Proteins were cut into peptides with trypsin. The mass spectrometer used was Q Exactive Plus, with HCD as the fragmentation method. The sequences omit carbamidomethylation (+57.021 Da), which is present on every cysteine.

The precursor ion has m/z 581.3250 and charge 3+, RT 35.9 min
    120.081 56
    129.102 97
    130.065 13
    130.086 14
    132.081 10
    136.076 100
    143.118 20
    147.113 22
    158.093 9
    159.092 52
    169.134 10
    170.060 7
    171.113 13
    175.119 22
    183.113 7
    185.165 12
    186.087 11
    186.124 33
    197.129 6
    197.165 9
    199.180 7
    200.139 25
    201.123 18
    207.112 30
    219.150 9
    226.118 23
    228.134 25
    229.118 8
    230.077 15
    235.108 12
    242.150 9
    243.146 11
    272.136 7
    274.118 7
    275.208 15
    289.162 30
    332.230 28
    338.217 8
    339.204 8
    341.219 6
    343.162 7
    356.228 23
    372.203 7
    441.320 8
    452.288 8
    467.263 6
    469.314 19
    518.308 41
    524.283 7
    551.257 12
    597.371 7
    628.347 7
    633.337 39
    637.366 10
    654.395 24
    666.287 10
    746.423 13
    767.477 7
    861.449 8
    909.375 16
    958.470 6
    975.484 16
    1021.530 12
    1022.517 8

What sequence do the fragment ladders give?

Taking the precursor at m/z 581.3250 with its charge of 3+, we get a neutral mass of 1740.953 Da.

The y ladder begins at 19.018 (water plus a proton) and is read from the C-terminus:
y1 147.113: +128.095 = K
y2 275.208: +128.095 = K
y3 332.230: +57.022 = G
y4 518.308: +186.078 = W
y5 633.337: +115.029 = D
y6 746.423: +113.086 = L/I
y7 861.449: +115.026 = D
y8 975.484: +114.035 = N
Last y ion to MH+: 766.48 = a gap that this step does not resolve

b series read N-terminus first; origin at a proton (1.007):
b2 243.146: +242.139 = a gap that could be E + L/I, or K + N
b3 356.228: +113.082 = L/I
b4 469.314: +113.086 = L/I
b5 597.371: +128.057 = Q
b6 654.395: +57.024 = G
b7 767.477: +113.082 = L/I

Result: [242.139 Da]LLQGLNDLDWGKK, incomplete where a mass is shown. L is written for L/I.

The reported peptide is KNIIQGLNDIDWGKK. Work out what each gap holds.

242.139: KN, 242.138 by calculation
Whole peptide: calculated 1740.952 Da, measured 1740.953.

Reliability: 0.99
Fragment assignments: [(129.10, "y(1)-H2O"), (130.09, "y(1)-NH3"), (147.11, "y(1)"), (159.09, "W immonium"), (226.12, "b(2)-NH3"), (243.15, "b(2)"), (275.21, "y(2)"), (332.23, "y(3)"), (338.22, "b(3)-H2O"), (339.20, "b(3)-NH3"), (341.22, "NII internal"), (343.16, "LND internal"), (356.23, "b(3)"), (372.20, "WGK internal"), (441.32, "a(4)"), (452.29, "b(4)-NH3"), (469.31, "b(4)"), (518.31, "y(4)"), (597.37, "b(5)"), (633.34, "y(5)"), (637.37, "b(6)-NH3"), (654.40, "b(6)"), (746.42, "y(6)"), (767.48, "b(7)"), (861.45, "y(7)"), (958.47, "y(8)-NH3"), (975.48, "y(8)")]